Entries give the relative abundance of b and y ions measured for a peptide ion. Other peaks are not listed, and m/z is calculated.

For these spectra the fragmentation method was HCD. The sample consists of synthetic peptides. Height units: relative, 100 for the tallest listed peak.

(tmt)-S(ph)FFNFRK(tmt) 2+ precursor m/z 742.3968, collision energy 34
[
376.28/100 (y1)
397.17/9 (b1)
397.25/7 (y4 2+)
470.78/8 (y5 2+)
532.38/8 (y2)
544.32/36 (y6 2+)
793.49/7 (y4)
940.56/13 (y5)
1087.62/12 (y6)
]

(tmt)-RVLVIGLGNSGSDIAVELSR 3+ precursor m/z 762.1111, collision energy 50
[
175.12/100 (y1)
193.64/49 (b1 2+)
243.17/22 (b2 2+)
262.15/29 (y2)
299.72/50 (b3 2+)
349.25/35 (b4 2+)
375.24/48 (y3)
386.27/67 (b1)
405.79/13 (b5 2+)
434.30/50 (b6 2+)
485.34/26 (b2)
490.84/11 (b7 2+)
504.28/30 (y4)
519.36/20 (b8 2+)
576.38/16 (b9 2+)
598.42/69 (b3)
603.35/29 (y5)
619.89/3 (b10 2+)
674.38/63 (y6)
697.49/66 (b4)
749.43/10 (b13 2+)
787.47/55 (y7)
810.58/21 (b5)
867.60/52 (b6)
902.49/12 (y8)
980.68/6 (b7)
989.53/9 (y9)
1037.70/11 (b8)
1046.55/9 (y10)
1133.58/7 (y11)
1151.75/5 (b9)
1304.64/3 (y13)
1497.86/4 (b13)
]

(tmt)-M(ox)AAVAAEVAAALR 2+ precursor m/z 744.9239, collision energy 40
[
175.12/100 (y1)
288.20/10 (y2)
359.24/9 (y3)
377.21/20 (b1)
430.28/9 (y4)
448.24/8 (b2)
501.31/11 (y5)
519.28/12 (b3)
600.38/40 (y6)
618.35/11 (b4)
689.39/13 (b5)
729.43/9 (y7)
760.42/9 (b6)
800.46/19 (y8)
871.50/40 (y9)
889.47/16 (b7)
970.57/24 (y10)
1041.61/29 (y11)
1059.57/2 (b9)
1112.64/43 (y12)
]

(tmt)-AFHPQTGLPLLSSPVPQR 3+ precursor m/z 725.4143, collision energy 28
[
175.12/3 (y1)
293.17/3 (b3 2+)
400.23/7 (y3)
405.73/23 (b5 2+)
448.28/5 (b2)
456.25/9 (b6 2+)
484.76/54 (b7 2+)
541.30/100 (b8 2+)
547.32/17 (y10 2+)
585.33/59 (b3)
589.83/9 (b9 2+)
596.35/15 (y5)
603.86/2 (y11 2+)
632.37/7 (y12 2+)
646.37/26 (b10 2+)
683.38/9 (y6)
702.91/15 (b11 2+)
746.43/7 (b12 2+)
746.93/2 (y14 2+)
770.42/25 (y7)
795.45/14 (y15 2+)
810.45/2 (b5)
883.50/14 (y8)
888.01/3 (b15 2+)
968.52/3 (b7)
996.58/4 (y9)
1081.60/23 (b8)
1093.64/60 (y10)
1206.72/2 (y11)
1263.74/6 (y12)
1364.79/6 (y13)
]

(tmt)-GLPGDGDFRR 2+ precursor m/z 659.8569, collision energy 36
[
175.12/100 (y1)
287.19/26 (b1)
331.22/2 (y2)
400.28/55 (b2)
460.22/4 (y8 2+)
478.29/28 (y3)
554.35/3 (b4)
572.80/23 (b9 2+)
593.32/2 (y4)
650.34/22 (y5)
669.38/50 (b5)
726.40/2 (b6)
765.36/1 (y6)
841.43/49 (b7)
919.44/9 (y8)
988.49/7 (b8)
1144.59/25 (b9)
]

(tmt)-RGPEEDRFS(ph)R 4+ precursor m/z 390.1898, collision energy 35
[
175.12/65 (y1)
193.64/28 (b1 2+)
222.15/18 (b2 2+)
270.68/5 (b3 2+)
335.20/59 (b4 2+)
357.19/38 (b7 3+)
399.72/68 (b5 2+)
457.23/100 (b6 2+)
]

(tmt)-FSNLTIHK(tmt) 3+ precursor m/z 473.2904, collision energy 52
[
257.17/21 (y2 2+)
376.28/97 (y1)
377.24/58 (b1)
464.27/69 (b2)
513.33/30 (y2)
578.31/100 (b3)
626.42/2 (y3)
691.40/11 (b4)
792.45/3 (b5)
]